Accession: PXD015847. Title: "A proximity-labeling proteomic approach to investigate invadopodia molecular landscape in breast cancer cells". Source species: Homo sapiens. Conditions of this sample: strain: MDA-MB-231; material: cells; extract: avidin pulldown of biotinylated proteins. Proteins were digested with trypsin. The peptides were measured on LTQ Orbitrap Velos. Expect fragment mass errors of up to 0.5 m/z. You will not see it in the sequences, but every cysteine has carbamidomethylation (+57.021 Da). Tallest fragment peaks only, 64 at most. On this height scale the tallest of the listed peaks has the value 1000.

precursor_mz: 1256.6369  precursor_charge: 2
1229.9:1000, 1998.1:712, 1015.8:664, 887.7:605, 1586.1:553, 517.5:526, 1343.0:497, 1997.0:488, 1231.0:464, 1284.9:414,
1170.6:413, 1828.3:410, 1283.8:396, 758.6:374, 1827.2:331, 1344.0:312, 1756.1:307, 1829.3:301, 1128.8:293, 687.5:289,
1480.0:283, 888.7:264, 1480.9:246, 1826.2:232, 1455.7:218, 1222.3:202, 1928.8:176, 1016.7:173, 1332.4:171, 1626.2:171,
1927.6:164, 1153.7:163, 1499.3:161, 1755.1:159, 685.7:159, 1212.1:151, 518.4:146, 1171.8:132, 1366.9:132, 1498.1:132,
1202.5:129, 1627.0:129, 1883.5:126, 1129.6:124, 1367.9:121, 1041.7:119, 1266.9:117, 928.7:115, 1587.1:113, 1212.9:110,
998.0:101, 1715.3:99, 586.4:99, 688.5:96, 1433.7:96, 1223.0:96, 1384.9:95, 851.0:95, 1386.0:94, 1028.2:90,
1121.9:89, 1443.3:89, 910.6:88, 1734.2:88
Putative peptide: (ac)-VEESVVNQGWITLQEAGINLDR
Probability: 70%
Next best: other (30%)
Fragment assignments: 517.5 y4, 518.4 y4 isotope, 586.4 b5, 687.5 y6, 688.5 y6 isotope, 758.6 y7, 887.7 y8, 888.7 y8 isotope, 910.6 b8-NH3, 1015.8 y9, 1016.7 y9 isotope, 1121.9 y20++, 1128.8 y10, 1129.6 y10 isotope, 1153.7 b10-NH3, 1170.6 b10, 1229.9 y11, 1231.0 y11 isotope, 1266.9 b11-NH3, 1283.8 b11, 1343.0 y12, 1344.0 y12 isotope, 1366.9 b12-H2O, 1367.9 b12-H2O isotope, 1384.9 b12, 1386.0 b12 isotope, 1480.0 b13-H2O, 1586.1 y14, 1587.1 y14 isotope, 1755.1 b15, 1826.2 b16, 1828.3 y16, 1829.3 y16 isotope